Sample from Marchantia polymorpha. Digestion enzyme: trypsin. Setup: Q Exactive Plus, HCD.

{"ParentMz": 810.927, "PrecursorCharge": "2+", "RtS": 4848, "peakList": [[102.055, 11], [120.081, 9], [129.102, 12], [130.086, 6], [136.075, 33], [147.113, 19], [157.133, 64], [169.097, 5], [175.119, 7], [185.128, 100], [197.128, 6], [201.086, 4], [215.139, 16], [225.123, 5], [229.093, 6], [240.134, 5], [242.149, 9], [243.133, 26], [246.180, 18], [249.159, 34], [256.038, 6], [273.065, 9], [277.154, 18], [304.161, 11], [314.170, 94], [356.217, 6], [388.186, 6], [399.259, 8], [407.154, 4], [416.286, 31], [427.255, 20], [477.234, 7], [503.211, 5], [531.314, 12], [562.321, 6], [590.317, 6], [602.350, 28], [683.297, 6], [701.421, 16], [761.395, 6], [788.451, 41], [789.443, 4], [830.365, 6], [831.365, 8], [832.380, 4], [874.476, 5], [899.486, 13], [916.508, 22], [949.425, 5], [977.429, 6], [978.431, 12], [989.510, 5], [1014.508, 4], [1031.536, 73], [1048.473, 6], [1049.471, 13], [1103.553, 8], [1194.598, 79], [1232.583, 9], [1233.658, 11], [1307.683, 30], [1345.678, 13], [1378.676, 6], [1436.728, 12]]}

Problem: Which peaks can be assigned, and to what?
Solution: 102.055: imm(E) | 129.102: y1-H2O | 130.086: y1-NH3 | 136.075: imm(Y) | 147.113: y1 | 157.133: a2 | 185.128: b2 | 215.139: int. LE-CO | 225.123: int. LE-H2O | 243.133: int. LE | 246.180: y2 | 249.159: int. LY-CO | 277.154: int. LY | 314.170: b3 | 356.217: int. LEL | 399.259: y4-NH3 | 407.154: int. YDQ | 416.286: y4 | 427.255: b4 | 531.314: y5 | 562.321: a5 | 590.317: b5 | 602.350: y6 | 701.421: y7 | 788.451: y8 | 899.486: y9-NH3 | 916.508: y9 | 1014.508: y10-NH3 | 1031.536: y10 | 1194.598: y11 | 1307.683: y12 | 1436.728: y13

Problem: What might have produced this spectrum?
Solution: ALELYDQSVADGIVK
Assignment confidence: almost certain

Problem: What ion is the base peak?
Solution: m/z 185.128 = b2; the first 2 residues (AL), charge 1+.

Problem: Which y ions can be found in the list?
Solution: y1, y2, y4, y5, y6, y7, y8, y9, y10, y11, y12 and y13.

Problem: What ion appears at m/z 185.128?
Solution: For m/z 185.128, the assignment is b2: the first 2 residues (AL), charge 1+.

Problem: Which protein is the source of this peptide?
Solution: ribonuclease P (Mp_4g06160, A0AAF6B6W4), residues 370 to 384 (other genes whose proteins hold it: 1).